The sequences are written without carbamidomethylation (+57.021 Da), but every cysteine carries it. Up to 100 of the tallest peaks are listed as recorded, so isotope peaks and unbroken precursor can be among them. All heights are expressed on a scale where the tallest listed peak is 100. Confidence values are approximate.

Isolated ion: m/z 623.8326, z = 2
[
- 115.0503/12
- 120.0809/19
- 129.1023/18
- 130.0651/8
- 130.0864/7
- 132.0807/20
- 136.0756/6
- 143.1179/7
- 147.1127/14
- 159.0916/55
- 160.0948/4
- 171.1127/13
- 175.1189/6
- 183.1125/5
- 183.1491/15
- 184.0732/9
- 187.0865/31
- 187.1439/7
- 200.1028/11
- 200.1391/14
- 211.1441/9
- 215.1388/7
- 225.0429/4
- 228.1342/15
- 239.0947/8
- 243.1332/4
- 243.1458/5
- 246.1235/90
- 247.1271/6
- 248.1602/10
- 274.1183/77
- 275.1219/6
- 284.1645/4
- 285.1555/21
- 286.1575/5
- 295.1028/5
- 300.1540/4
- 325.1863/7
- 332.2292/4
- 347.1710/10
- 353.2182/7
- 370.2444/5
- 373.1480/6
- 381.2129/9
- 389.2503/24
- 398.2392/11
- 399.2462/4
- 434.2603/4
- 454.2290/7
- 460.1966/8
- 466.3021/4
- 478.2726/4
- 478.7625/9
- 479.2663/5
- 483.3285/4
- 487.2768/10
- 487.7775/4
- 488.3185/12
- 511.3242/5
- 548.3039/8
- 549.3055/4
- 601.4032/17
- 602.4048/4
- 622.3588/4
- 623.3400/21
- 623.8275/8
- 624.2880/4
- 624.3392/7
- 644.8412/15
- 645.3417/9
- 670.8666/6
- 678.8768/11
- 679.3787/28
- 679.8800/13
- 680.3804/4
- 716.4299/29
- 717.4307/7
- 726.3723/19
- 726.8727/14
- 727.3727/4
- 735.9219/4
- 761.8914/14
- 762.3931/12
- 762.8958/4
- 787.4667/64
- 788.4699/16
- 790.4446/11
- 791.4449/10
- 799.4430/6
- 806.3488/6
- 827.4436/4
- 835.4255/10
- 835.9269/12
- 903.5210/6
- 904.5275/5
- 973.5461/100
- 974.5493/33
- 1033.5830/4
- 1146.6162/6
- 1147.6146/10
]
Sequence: SWWADLVGGKK, very strong, 99%
Mods: none | Molecular formula: C59H87N15O15 | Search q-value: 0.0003 | Residues whose order the peaks leave open: S1-W2, G9-K10
Identified fragments:
internal GG: 115.0503
y1-H2O: 129.1023
y1-NH3: 130.0864
y1: 147.1127
imm W: 159.0916
imm W M+1: 160.0948
internal GGK: 243.1458
a2: 246.1235
a2 M+1: 247.1271
b2: 274.1183
b2 M+1: 275.1219
internal ADL: 300.1540
y3: 332.2292
internal WAD: 373.1480
y4: 389.2503
b3: 460.1966
y9-H2O++: 478.2726
y9-NH3++: 478.7625
y9-NH3++ M+1: 479.2663
y9++: 487.2768
y9++ M+1: 487.7775
y5: 488.3185
y6: 601.4032
y6 M+1: 602.4048
prec++: 623.8275
y7: 716.4299
y7 M+1: 717.4307
y8: 787.4667
y8 M+1: 788.4699
y9: 973.5461
y9 M+1: 974.5493

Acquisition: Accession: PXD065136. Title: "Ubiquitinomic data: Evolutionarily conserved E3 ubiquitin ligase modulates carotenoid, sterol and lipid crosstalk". Taxonomy: Phaffia rhodozyma. The sample: strain: CBS 6938; material: cells; time: 12 h culture; extract: K-ε-GG ubiquitin remnant peptide enrichment. Proteins were cut into peptides with trypsin. How were the spectra acquired? On Q Exactive HF-X, using HCD.